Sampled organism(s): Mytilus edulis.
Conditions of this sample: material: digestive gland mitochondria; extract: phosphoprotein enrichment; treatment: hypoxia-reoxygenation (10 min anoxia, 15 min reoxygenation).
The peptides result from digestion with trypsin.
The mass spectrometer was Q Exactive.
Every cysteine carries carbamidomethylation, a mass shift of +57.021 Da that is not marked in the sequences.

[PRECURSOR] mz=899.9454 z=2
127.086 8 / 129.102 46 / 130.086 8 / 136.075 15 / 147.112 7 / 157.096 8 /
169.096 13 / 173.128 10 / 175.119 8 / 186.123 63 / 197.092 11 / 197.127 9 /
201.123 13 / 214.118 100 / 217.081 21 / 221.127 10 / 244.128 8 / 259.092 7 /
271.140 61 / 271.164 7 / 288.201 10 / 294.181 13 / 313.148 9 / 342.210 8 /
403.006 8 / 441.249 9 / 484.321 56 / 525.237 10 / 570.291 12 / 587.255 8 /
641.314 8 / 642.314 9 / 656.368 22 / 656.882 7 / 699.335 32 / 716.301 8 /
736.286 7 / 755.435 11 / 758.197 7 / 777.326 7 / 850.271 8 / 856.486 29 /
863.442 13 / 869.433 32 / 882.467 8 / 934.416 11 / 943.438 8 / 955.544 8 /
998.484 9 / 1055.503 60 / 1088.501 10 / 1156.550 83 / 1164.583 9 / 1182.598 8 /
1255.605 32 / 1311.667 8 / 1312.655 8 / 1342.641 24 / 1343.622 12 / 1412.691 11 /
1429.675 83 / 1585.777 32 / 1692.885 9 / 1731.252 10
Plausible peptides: {"NVGVSSVTGEGIEEFFK": "99%"}
Modifications: none; Calculated mass: 1797.8785 Da; Precursor mass error: -1.2 ppm; Intensity explained: 60%; From protein: GPN-loop GTPase (MEDL_31207, A0A8S3SHG1); Measured neutral mass: 1797.876 Da
Marked peaks:
129.102	y(1)-H2O
130.086	y(1)-NH3
147.112	y(1)
157.096	internal-VG
173.128	internal-VT-CO
186.123	a(2)
197.092	b(2)-NH3
201.123	internal-VT
214.118	b(2)
244.128	internal-GVS
259.092	internal-EE
271.140	b(3)
294.181	y(2)
441.249	y(3)
570.291	y(4)
699.335	y(5)
869.433	y(7)
998.484	y(8)
1055.503	y(9)
1156.550	y(10)
1342.641	y(12)
1429.675	y(13)
1585.777	y(15)